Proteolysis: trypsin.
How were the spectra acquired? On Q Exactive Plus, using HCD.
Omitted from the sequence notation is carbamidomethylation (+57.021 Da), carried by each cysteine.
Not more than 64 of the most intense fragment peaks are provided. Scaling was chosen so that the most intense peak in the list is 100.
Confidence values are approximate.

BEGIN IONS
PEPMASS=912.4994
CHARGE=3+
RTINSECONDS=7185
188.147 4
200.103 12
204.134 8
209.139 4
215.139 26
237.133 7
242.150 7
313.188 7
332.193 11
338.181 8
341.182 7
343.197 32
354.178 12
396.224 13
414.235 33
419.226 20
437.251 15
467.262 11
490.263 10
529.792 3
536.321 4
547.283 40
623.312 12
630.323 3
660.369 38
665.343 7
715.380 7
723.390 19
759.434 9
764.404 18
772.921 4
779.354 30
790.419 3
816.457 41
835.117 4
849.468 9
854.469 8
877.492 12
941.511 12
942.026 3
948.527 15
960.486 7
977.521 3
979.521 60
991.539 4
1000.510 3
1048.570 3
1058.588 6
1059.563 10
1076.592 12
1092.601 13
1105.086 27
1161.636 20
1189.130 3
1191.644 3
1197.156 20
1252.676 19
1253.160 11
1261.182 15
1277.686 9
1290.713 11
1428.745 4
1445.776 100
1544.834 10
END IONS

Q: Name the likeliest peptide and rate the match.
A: TIQALNNVSLHVPAGQIYGVIGASGAGK (confidence 99%)

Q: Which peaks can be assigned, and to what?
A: [(200.103, "int QA"), (204.134, "y2"), (209.139, "int HV-28"), (215.139, "b2"), (237.133, "int HV"), (242.150, "int IQ"), (313.188, "int IQA"), (332.193, "y4"), (338.181, "int SLH"), (343.197, "b3"), (354.178, "int PAGQ"), (396.224, "b4-18"), (414.235, "b4"), (419.226, "y5"), (437.251, "int VSLH"), (467.262, "int PAGQI"), (490.263, "y6"), (547.283, "y7"), (630.323, "int PAGQIY"), (660.369, "y8"), (723.390, "y16^2"), (759.434, "y9"), (764.404, "y17-17^2"), (772.921, "y17^2"), (816.457, "y10"), (854.469, "b8"), (941.511, "b9"), (979.521, "y11"), (1092.601, "y12"), (1105.086, "y23^2"), (1161.636, "y24^2"), (1191.644, "b11"), (1197.156, "y25^2"), (1252.676, "y26-17^2"), (1261.182, "y26^2"), (1277.686, "y14"), (1290.713, "b12"), (1428.745, "y16-17"), (1445.776, "y16"), (1544.834, "y17")]